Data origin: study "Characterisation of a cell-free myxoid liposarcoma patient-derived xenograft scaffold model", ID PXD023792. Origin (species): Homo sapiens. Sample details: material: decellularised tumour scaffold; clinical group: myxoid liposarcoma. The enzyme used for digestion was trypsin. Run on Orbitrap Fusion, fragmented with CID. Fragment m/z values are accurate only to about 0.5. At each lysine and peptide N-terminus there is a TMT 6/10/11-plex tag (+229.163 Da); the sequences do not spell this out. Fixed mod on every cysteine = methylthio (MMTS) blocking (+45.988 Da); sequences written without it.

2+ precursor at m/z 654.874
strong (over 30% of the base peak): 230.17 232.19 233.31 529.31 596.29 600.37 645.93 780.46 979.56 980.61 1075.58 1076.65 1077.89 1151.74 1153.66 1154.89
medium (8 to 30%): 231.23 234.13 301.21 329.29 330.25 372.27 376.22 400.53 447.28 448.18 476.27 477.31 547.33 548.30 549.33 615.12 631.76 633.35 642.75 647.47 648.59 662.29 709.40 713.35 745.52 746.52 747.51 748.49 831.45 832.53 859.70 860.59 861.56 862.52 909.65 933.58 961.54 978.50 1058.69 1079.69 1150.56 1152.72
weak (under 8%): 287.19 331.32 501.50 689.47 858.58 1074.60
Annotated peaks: 376.22 is y1, 447.28 is y2, 596.29 is y3, 709.40 is y4, 780.46 is y5, 287.19 is b1, 529.31 is b3, 600.37 is b4, 713.35 is b5, 933.58 is b7, 372.27 is a2, 501.50 is a3, 645.93 is parent-H2O++, 448.18 is y2 M+1
Hits: {"GLEAICAK": "99%"}
Modifications: only the fixed ones | Molecular formula: C51[13C]8H103N11[15N]2O15S2 | Bonds covered: 6 of 7 | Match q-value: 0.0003 | Protein's organism: Homo sapiens | Precursor neutral mass: 1307.733 Da | Order not shown by the fragments: L2-E3